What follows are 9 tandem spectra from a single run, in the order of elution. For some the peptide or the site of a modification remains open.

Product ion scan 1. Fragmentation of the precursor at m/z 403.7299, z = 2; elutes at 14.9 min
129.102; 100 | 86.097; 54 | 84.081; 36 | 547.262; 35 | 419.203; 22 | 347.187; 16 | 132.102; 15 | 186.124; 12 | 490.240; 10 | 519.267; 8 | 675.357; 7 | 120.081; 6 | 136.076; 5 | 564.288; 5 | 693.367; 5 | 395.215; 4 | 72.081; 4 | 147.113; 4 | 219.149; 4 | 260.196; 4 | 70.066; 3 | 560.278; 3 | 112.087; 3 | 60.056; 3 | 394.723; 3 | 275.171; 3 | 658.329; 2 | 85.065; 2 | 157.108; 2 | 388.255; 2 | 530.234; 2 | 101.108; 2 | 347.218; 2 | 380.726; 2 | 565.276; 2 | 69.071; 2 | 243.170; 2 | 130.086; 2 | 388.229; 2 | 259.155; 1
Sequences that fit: unassigned

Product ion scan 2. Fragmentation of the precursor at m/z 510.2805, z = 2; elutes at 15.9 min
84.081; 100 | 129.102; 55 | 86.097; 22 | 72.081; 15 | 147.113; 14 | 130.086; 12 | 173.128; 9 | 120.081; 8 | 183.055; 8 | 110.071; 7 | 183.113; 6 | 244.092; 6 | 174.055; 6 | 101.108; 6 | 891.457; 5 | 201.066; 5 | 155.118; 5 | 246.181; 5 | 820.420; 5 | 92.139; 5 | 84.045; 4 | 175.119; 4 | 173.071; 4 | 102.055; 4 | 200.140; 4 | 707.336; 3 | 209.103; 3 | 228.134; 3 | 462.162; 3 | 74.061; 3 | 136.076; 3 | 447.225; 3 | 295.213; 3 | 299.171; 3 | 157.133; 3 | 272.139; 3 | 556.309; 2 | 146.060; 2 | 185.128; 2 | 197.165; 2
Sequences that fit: unknown

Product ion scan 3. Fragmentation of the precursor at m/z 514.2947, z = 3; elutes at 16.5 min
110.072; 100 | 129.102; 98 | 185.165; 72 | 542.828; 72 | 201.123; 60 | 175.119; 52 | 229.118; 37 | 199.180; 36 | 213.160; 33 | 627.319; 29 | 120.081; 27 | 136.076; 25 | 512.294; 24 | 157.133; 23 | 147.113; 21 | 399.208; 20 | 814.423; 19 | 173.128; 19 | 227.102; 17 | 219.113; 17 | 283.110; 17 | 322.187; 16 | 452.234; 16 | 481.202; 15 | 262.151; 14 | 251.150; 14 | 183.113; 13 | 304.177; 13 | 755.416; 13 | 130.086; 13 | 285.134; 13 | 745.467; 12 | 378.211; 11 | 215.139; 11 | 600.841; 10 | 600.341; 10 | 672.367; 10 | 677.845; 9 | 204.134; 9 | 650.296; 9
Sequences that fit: no confident match

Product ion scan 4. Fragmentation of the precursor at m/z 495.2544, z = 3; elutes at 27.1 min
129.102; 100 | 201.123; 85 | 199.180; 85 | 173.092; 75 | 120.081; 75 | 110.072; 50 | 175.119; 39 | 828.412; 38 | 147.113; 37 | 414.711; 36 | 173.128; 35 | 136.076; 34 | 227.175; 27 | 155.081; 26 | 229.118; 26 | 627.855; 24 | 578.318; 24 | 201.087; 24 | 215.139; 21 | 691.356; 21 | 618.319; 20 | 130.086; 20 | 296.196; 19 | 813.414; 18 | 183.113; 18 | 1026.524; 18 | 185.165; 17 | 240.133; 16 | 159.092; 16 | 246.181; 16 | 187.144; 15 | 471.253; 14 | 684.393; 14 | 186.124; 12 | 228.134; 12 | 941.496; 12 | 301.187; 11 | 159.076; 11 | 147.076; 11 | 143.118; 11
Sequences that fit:
* AEGSINVDFKFEK - high
Fragment annotation: 120.081 [immonium F] | 129.102 [y1-H2O] | 130.086 [y1-NH3] | 147.113 [y1] | 173.092 [a2] | 201.087 [b2] | 813.414 [y6] | 1026.524 [y8]

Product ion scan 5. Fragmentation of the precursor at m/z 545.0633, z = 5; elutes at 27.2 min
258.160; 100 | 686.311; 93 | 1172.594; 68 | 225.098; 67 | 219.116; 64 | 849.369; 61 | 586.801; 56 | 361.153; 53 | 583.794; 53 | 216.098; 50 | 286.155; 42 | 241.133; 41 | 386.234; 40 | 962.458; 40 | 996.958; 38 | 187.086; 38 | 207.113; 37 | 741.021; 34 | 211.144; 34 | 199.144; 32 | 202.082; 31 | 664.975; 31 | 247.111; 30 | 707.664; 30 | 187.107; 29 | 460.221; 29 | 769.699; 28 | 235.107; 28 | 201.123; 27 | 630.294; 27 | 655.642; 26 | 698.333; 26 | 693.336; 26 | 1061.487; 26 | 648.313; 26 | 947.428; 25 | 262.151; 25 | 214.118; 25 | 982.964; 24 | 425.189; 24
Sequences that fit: not identified
A peptide near this m/z would explain some peaks: NVM(ox)VPLLYGEEHSK, charge 3, m/z 544.61; its peaks: 214.118 [b2] | 361.153 [b3] | 460.221 [b4] | 686.311 [y6] | 849.369 [y7] | 962.458 [y8] | 1172.594 [y10]

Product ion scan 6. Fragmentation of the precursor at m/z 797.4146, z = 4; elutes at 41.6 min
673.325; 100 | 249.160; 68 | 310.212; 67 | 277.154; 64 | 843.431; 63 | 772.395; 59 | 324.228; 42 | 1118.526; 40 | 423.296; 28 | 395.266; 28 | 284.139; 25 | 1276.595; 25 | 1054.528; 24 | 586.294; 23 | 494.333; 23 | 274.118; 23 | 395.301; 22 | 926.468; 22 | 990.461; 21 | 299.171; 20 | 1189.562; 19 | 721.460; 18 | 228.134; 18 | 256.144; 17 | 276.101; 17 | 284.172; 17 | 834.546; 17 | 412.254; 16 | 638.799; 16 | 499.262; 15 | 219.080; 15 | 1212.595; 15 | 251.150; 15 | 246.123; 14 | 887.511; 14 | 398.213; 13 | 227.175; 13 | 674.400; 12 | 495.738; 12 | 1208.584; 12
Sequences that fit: not identified
A peptide near this m/z would explain some peaks: VPIIAGGLITDKEDVM(ox)GALSAGAM(ox)AVSSTNHK, charge 4, m/z 797.16; its peaks: 284.172 [y2] | 310.212 [b3] | 398.213 [y3] | 423.296 [b4] | 494.333 [b5] | 499.262 [y4] | 586.294 [y5] | 673.325 [y6] | 721.460 [b8] | 772.395 [y7] | 834.546 [b9] | 843.431 [y8] | 990.461 [y9] | 1118.526 [y11] | 1189.562 [y12] | 1276.595 [y13]

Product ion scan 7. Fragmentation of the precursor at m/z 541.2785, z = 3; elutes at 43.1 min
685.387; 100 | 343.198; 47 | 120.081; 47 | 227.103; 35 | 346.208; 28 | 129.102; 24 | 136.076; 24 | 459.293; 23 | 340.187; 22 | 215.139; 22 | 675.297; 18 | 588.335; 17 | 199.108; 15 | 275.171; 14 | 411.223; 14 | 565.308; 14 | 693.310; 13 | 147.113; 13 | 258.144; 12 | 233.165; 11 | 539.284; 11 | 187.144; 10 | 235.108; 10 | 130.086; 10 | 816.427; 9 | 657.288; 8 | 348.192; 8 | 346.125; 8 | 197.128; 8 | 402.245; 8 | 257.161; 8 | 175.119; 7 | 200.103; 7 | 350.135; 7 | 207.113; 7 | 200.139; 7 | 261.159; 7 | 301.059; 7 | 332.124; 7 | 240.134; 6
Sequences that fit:
* LTEDSFLMPEIAQK - very high
Fragment annotation: 120.081 [immonium F] | 129.102 [y1-H2O] | 130.086 [y1-NH3] | 147.113 [y1] | 187.144 [a2] | 197.128 [b2-H2O] | 199.108 [int. PE-CO] | 200.103 [int. AQ] | 207.113 [int. SF-CO] | 215.139 [b2] | 227.103 [int. PE] | 233.165 [int. FL-CO] | 235.108 [int. SF] | 257.161 [y2-H2O] | 258.144 [y2-NH3] | 261.159 [int. FL] | 275.171 [y2] | 332.124 [int. DSF-H2O] | 340.187 [int. PEI] | 343.198 [y6(2+)] | 346.125 [int. TED] | 346.208 [y3] | 348.192 [int. SFL] | 350.135 [int. DSF] | 411.223 [int. PEIA] | 459.293 [y4] | 539.284 [int. PEIAQ] | 588.335 [y5] | 675.297 [b6-H2O] | 685.387 [y6] | 693.310 [b6] | 816.427 [y7]

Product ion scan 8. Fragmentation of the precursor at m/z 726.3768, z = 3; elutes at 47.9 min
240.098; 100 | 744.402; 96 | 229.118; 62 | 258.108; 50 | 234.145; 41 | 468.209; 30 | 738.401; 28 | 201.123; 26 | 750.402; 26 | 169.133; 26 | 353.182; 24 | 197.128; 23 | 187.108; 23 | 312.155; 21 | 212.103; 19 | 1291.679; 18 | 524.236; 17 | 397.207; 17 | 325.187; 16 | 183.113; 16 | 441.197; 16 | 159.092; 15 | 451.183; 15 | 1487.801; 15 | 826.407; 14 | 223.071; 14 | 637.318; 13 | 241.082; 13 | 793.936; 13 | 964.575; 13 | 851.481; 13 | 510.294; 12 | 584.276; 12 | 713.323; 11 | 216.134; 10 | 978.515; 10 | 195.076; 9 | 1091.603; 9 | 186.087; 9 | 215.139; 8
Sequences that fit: unknown

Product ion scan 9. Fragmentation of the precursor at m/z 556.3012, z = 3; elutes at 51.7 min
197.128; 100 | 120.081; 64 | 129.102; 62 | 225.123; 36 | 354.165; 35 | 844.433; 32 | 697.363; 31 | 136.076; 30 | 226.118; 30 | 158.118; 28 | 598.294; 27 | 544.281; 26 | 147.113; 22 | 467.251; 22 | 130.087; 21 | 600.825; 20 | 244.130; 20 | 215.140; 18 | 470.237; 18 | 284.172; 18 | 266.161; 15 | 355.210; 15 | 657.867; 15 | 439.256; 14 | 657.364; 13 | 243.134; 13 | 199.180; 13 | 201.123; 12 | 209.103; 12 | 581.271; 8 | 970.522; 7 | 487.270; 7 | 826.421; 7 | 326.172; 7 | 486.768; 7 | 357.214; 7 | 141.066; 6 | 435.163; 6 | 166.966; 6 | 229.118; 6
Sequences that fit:
* (pyro)-QIIELDEIPLTQSGK - low
Fragment annotation: 129.102 [y1-H2O] | 130.087 [y1-NH3] | 147.113 [y1] | 197.128 [a2] | 225.123 [b2] | 439.256 [a4] | 467.251 [b4] | 486.768 [y9(2+)] | 487.270 [y9(2+) isotope] | 544.281 [y10(2+)] | 600.825 [y11(2+)]

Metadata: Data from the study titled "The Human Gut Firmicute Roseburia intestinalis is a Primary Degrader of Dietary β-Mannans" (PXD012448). Organism: Roseburia intestinalis L1-82. The study asks how the gut Firmicute Roseburia intestinalis degrades dietary β-mannans. Cultures grown on YCFA with glucose or acetylated galactoglucomannan (AcGGM) as sole carbon source were compared by label-free proteomics of gel-fractionated proteins. Experimental condition: strain: L1-82; genome: PRJNA30005; medium: YCFA with 0.5% acetylated galactoglucomannan; time: mid-exponential phase. Proteolytic enzyme: trypsin. The peptide ions were fragmented by HCD; the mass spectrometer was Q Exactive.